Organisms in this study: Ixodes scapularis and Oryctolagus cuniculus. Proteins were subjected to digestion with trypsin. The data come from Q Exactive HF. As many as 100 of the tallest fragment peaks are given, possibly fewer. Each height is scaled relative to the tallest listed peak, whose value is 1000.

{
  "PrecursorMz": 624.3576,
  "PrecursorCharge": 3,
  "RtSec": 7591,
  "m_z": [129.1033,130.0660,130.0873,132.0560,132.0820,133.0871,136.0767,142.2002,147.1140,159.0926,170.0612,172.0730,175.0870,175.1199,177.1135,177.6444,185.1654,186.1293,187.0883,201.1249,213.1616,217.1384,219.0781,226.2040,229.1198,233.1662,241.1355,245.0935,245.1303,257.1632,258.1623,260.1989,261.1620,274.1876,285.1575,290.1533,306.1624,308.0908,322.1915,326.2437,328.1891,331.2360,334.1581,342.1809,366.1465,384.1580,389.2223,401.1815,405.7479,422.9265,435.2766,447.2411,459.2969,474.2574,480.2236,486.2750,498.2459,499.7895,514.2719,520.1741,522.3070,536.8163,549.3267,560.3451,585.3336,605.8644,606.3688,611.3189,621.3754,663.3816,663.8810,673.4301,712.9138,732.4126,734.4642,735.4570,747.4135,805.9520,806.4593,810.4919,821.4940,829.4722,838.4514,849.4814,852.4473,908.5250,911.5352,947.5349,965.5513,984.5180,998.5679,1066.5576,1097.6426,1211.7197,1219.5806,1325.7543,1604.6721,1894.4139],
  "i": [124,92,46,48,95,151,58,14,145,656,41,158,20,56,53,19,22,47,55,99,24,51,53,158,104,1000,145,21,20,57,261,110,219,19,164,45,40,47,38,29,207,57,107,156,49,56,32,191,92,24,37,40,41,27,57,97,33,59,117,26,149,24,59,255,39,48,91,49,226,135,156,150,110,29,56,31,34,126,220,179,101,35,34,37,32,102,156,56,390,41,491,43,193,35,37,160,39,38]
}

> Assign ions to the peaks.
129.1033,y1-18
130.0873,y1-17
147.1140,y1
159.0926,imm. W
185.1654,internal LV-28
201.1249,internal DL-28
213.1616,internal LV
229.1198,internal DL
233.1662,a2
260.1989,y2
261.1620,b2
306.1624,internal FW-28
328.1891,internal VDL
331.2360,y3
334.1581,internal FW
405.7479,y7^2
447.2411,b3
459.2969,y4
499.7895,y9^2
514.2719,internal WVDL
549.3267,y10^2
560.3451,y5
605.8644,y11^2
663.3816,y12^2
663.8810,y12^2+i
673.4301,y6
712.9138,y13^2
805.9520,y14^2
806.4593,y14^2+i
810.4919,y7
911.5352,y8
998.5679,y9
1097.6426,y10
1325.7543,y12

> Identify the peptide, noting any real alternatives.
  LFWVDLVSTHITQALK	0.99